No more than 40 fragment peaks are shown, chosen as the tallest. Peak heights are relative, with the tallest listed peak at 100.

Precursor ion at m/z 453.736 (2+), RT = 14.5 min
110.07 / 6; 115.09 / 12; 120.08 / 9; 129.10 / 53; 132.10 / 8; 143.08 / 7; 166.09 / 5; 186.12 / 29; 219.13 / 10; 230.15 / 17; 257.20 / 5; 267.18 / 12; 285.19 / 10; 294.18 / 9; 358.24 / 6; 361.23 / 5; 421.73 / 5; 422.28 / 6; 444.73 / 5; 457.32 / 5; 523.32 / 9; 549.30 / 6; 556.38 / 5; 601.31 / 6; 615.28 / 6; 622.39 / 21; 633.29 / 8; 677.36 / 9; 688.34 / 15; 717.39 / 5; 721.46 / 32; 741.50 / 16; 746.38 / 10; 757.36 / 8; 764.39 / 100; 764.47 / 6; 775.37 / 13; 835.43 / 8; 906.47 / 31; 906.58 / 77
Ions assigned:
mz,ion
132.10,y1
219.13,y2
549.30,y5
677.36,y6
764.39,y7
835.43,y8
143.08,b2
601.31,b6
688.34,b7
775.37,b8
746.38,y7-H2O
757.36,b8-H2O
115.09,a2
444.73,p-H2O 2+
906.47,p
Candidate: AASQRSSSL
Assignment confidence: 0.99
Modified residues: none | Calculated monoisotopic mass: 905.4567 Da | Bonds covered: 7 of 8 | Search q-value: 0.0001 | Protein: Protein unc-13 homolog D (UNC13D, Q70J99) | Protein positions: 833-841 | Neutral mass: 905.457 Da | Residues whose order the peaks leave open: R5-S6
Probable co-eluting peptide: GKVVTKKF, 2+, precursor 453.79. Ions: y1 166.09, b2 186.12, b3 285.19, y2 294.18, y3 422.28, y4 523.32, y5 622.39, y6 721.46, b7 741.50

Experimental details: The sample was prepared from Homo sapiens. The sample: material: primary tumor tissue (colon); clinical group: colorectal adenocarcinoma; extract: HLA class I peptides (W6/32 immunoprecipitation). Proteolytic digestion was not part of the sample preparation. The instrument was Orbitrap Ascend.